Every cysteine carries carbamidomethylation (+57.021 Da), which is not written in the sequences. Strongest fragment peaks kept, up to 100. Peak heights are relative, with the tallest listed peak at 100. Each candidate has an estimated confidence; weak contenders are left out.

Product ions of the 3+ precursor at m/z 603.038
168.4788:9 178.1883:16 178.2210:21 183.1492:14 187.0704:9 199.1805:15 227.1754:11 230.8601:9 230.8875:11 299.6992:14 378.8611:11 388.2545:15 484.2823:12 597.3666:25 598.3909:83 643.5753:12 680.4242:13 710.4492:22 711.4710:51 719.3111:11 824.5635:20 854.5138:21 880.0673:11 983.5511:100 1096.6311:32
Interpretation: VRVELLSGEILPILQK
Reliability: high, 99%
Elemental formula: C83H147N21O23
Calculated monoisotopic mass: 1806.0979 Da
Explained intensity: 76%
Cleavages seen: 8 of 15
Observed mass: 1806.092 Da
Termini: one end was not made by the enzyme
Order not fixed by the main ion series: V1-E4, S7-G8, P12-I13, L14-K16
Fragment matches: internal GE at 187.0704 | internal LL-CO at 199.1805 | internal LL at 227.1754 | y(5)++ at 299.6992 | y(3) at 388.2545 | b(4) at 484.2823 | b(5) at 597.3666 | y(5) at 598.3909 | b(6) at 710.4492 | y(6) at 711.4710 | y(7) at 824.5635 | b(8) at 854.5138 | b(9) at 983.5511 | b(10) at 1096.6311

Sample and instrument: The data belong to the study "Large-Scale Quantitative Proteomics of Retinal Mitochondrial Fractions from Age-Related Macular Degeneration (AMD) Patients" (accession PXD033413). Biological source: Homo sapiens. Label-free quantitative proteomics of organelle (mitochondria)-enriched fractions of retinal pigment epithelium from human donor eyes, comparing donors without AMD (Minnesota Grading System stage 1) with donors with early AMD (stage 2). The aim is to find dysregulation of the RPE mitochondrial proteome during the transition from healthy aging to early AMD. Sample details: material: retinal pigment epithelium, organelle-enriched fraction; clinical group: early AMD (Minnesota Grading System stage 2). The protease here was trypsin. Mass spectrometer: Orbitrap Fusion Lumos.